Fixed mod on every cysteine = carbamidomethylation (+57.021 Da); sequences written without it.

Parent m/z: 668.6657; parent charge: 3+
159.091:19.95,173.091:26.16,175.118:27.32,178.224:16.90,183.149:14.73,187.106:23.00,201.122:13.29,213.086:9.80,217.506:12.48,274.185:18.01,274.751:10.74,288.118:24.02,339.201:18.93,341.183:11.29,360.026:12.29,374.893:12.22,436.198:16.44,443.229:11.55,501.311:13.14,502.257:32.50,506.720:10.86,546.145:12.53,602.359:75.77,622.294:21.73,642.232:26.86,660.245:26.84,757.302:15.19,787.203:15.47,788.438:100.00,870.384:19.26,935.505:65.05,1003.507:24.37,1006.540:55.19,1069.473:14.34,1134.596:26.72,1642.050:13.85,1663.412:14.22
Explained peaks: [(159.091, "imm. W"), (173.091, "b2"), (175.118, "y1"), (213.086, "int DP"), (274.185, "y2"), (288.118, "b3"), (339.201, "int PLQ"), (501.311, "y4"), (602.359, "y5"), (642.232, "b7-H2O"), (660.245, "b7"), (757.302, "b8"), (788.438, "y6"), (870.384, "b9"), (935.505, "y7"), (1006.540, "y8"), (1069.473, "b11"), (1134.596, "y9")]
Best hit: TADAEGDPLQAFWTQVVR
Posterior probability: 0.99
Runners-up: none
Bonds covered: 12 of 17 | Protein: Acyltransferase plsB1 (MSMEI_4586, I7FQL6) | Location: 594-611 | Protein's organism: Mycolicibacterium smegmatis | Precursor neutral mass: 2002.975 Da | Stretches of unproven order: T1-A2, A4-D7, Q15-V16

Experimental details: This sample is of Mycolicibacterium smegmatis origin. Recorded for this sample: material: cells; genotype: ApeB-FLAG; treatment: anhydrotetracycline induction; dose: 10 ng/mL anhydrotetracycline; time: stationary phase (24 h); medium: Middlebrook 7H9 with 0.2% glycerol and 0.05% Tween 80; extract: anti-FLAG immunoprecipitation eluate. Peptides were generated by digestion with trypsin. The measurements used Orbitrap Fusion Lumos as the mass spectrometer and HCD for fragmentation.